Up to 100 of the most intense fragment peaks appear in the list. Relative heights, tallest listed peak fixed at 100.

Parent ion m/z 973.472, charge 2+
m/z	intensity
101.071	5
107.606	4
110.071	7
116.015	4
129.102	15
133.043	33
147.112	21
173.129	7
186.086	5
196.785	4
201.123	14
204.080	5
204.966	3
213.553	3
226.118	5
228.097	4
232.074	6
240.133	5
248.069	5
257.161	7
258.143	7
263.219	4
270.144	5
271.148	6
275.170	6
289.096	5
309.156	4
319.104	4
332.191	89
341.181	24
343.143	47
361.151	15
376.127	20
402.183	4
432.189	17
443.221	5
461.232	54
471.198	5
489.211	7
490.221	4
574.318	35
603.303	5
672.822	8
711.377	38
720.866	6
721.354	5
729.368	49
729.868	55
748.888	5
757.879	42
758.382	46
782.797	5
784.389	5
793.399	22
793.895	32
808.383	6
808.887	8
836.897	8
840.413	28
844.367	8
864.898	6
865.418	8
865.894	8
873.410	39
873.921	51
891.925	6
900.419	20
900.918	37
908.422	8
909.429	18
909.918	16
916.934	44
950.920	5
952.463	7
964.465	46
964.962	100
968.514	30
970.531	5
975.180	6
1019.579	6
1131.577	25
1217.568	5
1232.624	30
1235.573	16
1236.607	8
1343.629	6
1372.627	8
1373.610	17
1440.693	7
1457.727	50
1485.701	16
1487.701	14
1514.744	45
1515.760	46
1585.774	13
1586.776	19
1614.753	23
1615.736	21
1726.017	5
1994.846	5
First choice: ISC[+57.0215]AGPQTYKEHLEGQK [0.99]
Mods: carbamidomethylation on C3; Elemental formula: C83H132N24O28S; Explained intensity: 80%; Source protein: Zinc finger RNA-binding protein (ZFR, Q96KR1); Position in protein: 338-354; Order not shown by the fragments: P6-Q7
Peak labels:
101.071  immonium Q
110.071  immonium H
129.102  y1-H2O
133.043  immonium C(cam)
147.112  y1
173.129  a2
186.086  internal-GQ
201.123  b2
204.080  internal-C[+57.0215]A-CO
226.118  internal-PQ
232.074  internal-C[+57.0215]A
248.069  internal-SC[+57.0215]
257.161  y2-H2O
258.143  y2-NH3
275.170  y2
289.096  internal-C[+57.0215]AG
319.104  internal-SC[+57.0215]A
332.191  y3
343.143  b3-H2O
361.151  b3
376.127  internal-SC[+57.0215]AG
432.189  b4
443.221  y4-H2O
461.232  y4
471.198  b5-H2O
489.211  b5
574.318  y5
711.377  y6
720.866  y12-NH3(2+)
729.368  y12(2+)
729.868  y12(2+) iso1
757.879  y13(2+)
758.382  y13(2+) iso1
784.389  y14-H2O(2+)
793.399  y14(2+)
793.895  y14(2+) iso1
840.413  y7
864.898  y15-NH3(2+)
873.410  y15(2+)
900.419  b16(2+)
900.918  b16(2+) iso1
908.422  y16-NH3(2+)
916.934  y16(2+)
964.465  prec-H2O(2+)
964.962  prec-NH3(2+)
968.514  y8
1131.577  y9
1217.568  b11-H2O
1232.624  y10
1235.573  b11
1372.627  b12
1440.693  y12-NH3
1457.727  y12
1485.701  b13
1514.744  y13
1515.760  y13 iso1
1585.774  y14
1586.776  y14 iso1
1614.753  b14

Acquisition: In terms of species, the sample is from Homo sapiens. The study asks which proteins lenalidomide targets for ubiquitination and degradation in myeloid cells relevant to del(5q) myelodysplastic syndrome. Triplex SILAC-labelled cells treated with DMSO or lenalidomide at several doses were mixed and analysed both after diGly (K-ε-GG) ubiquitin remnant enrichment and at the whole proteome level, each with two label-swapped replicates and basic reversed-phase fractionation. Recorded for this sample: extract: whole proteome; method: triplex SILAC (light/medium/heavy), basic reversed-phase fractionation, Q Exactive; silac mix: light lenalidomide 1 uM, medium lenalidomide 10 uM, heavy DMSO; fraction: 22. The enzyme used for digestion was trypsin. Tandem mass spectra were obtained by HCD.